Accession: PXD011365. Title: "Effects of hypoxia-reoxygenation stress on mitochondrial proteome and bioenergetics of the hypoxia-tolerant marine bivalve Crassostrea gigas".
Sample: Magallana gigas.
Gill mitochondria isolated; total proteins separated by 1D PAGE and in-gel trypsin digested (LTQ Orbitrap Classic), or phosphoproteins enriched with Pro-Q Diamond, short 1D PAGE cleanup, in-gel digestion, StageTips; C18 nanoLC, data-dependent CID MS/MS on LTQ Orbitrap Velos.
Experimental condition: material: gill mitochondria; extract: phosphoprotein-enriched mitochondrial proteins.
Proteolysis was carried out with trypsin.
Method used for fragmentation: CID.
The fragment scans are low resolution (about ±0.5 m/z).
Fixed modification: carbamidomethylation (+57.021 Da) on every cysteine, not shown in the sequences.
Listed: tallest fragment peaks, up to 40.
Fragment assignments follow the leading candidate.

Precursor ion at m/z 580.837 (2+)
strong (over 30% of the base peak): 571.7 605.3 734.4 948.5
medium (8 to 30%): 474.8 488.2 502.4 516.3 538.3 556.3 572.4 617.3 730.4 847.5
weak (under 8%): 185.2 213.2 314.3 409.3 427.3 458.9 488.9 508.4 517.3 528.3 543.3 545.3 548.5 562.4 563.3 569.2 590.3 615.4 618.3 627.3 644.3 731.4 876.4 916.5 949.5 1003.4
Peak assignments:
185.2: a2
213.2: b2
314.3: b3
409.3: b4-H2O
427.3: b4
474.8: y8^2
508.4: y4
538.3: b5-H2O
556.3: b5
571.7: precursor-H2O^2
605.3: y5
734.4: y6
847.5: y7
948.5: y8
949.5: y8 M+1
Peptide candidates:
  VITIEPGLYR, firm, 99%
Calculated mass: 1159.6601 Da; Backbone bonds with an ion: 5 of 9; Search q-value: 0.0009; Measured neutral mass: 1159.659 Da; Residues whose order the peaks leave open: V1-I2, G7-R10